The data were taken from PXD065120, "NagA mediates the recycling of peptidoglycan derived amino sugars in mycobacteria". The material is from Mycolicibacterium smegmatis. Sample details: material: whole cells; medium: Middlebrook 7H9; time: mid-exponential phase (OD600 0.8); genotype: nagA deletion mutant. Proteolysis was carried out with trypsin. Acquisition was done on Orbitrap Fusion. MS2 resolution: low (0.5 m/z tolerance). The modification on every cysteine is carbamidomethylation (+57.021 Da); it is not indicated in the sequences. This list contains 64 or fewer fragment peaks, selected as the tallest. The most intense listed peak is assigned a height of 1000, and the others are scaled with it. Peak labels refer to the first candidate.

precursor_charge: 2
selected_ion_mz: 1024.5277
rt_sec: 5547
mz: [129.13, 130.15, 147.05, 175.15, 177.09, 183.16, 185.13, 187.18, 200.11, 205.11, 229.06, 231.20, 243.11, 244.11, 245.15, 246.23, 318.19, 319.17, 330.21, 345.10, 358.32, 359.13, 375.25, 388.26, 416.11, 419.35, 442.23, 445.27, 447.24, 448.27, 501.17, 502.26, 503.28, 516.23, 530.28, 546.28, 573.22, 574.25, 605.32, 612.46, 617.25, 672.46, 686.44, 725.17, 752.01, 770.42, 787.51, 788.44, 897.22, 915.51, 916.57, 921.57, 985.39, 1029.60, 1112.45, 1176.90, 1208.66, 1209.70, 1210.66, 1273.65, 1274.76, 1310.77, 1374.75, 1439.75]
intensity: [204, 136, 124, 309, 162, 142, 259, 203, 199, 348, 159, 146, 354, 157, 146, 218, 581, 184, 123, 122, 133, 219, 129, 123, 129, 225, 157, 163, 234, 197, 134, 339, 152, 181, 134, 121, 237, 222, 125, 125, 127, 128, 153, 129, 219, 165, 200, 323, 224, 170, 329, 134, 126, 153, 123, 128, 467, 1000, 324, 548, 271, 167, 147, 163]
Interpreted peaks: [(175.15, "y1 +R"), (246.23, "y2 +A"), (388.26, "y4 +AA"), (445.27, "y5 +G"), (502.26, "y6 +G"), (573.22, "y7 +A"), (686.44, "y8 +L"), (787.51, "y9 +T"), (915.51, "y10 +Q"), (752.01, "y15++"), (205.11, "b2 +GF"), (318.19, "b3 +L"), (447.24, "b4 +E"), (546.28, "b5 +V"), (229.06, "y2-NH3"), (770.42, "y9-NH3"), (187.18, "b2-H2O"), (177.09, "a2"), (503.28, "y6 isotope")]
Top candidate: GFLEVETPM[Oxidation]LQTLAGGAAAR
Probability correct: 0.99
Mods: oxidation on M9
Calculated monoisotopic mass: 2047.0408 Da
Error: +0.0 ppm
Residues whose order the peaks leave open: G1-F2, E6-L10